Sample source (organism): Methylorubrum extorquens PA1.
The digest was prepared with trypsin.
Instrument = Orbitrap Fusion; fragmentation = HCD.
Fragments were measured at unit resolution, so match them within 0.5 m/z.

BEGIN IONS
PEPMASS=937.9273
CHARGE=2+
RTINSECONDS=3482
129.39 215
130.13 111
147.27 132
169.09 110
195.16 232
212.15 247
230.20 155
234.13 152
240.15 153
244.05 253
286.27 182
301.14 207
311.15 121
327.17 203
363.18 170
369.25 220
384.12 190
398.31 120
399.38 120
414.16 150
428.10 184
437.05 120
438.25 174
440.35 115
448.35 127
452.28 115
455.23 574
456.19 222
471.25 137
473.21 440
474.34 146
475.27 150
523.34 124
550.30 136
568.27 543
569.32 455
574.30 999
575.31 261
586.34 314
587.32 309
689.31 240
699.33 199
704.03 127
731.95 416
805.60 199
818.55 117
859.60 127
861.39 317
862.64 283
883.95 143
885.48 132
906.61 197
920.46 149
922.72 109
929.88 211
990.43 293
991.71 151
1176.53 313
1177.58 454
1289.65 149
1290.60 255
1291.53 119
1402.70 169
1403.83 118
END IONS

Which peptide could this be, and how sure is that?
- GDQTAIIWEGDDPNESK	99%

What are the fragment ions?
mz,ion
574.30,y(5)
455.23,b(5)-H2O
568.27,b(6)-H2O
473.21,b(5)
861.39,y(8)
586.34,b(6)
1176.53,y(10)
990.43,y(9)
575.31,y(5) isotope
689.31,y(6)
301.14,b(3)
699.33,b(7)
384.12,b(4)-H2O
363.18,y(3)
1402.70,y(12)
234.13,y(2)
1289.65,y(11)
474.34,b(5) isotope
147.27,y(1)
885.48,b(8)
1403.83,y(12) isotope
130.13,y(1)-NH3